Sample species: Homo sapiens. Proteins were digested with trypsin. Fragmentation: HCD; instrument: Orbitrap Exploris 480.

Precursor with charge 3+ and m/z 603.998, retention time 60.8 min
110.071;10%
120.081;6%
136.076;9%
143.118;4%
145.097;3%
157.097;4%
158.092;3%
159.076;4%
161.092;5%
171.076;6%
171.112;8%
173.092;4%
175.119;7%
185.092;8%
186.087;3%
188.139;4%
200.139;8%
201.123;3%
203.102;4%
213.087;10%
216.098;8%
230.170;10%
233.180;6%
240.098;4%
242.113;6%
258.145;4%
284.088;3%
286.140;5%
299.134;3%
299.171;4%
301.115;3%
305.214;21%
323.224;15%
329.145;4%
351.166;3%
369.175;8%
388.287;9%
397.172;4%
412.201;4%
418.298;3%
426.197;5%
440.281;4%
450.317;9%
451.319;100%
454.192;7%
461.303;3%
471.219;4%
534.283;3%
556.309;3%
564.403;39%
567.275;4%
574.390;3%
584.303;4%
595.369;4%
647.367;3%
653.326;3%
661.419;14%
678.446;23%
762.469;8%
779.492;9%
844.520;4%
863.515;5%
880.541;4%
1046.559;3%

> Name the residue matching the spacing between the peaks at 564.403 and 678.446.
The match is asparagine (N): gap 114.043, residue mass 114.043.

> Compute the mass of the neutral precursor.
By the relation M = (m/z − 1.00728) × 3, M is 1808.972 Da.

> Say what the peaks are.
451.319	y1 +K[TMTpro]
564.403	y2 +L
678.446	y3 +N
779.492	y4 +T
880.541	y5 +T
171.112	b2 +IG
299.171	b3 +Q
471.219	b5 +DG
584.303	b6 +I
661.419	y3-NH3
762.469	y4-NH3
863.515	y5-NH3
397.172	b4-NH3
454.192	b5-NH3
567.275	b6-NH3
653.326	b7-H2O
143.118	a2
556.309	a6
145.097	int(AT-CO)
158.092	int(GQ-CO)
159.076	int(SA)
173.092	int(AT)
185.092	int(TT-H2O)
186.087	int(GQ)
201.123	int(IS)
203.102	int(TT)
216.098	int(TN)
258.145	int(GIS)
286.140	int(DGI)
301.115	int(GQD)
305.214	cleaved tag

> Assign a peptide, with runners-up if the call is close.
* IGQDGISTSATTNLK[TMTpro] (confident, 99%)

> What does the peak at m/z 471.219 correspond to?
The peak at m/z 471.219 is b5: the first 5 residues (IGQDG), charge 1+.

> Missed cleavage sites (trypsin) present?
Zero.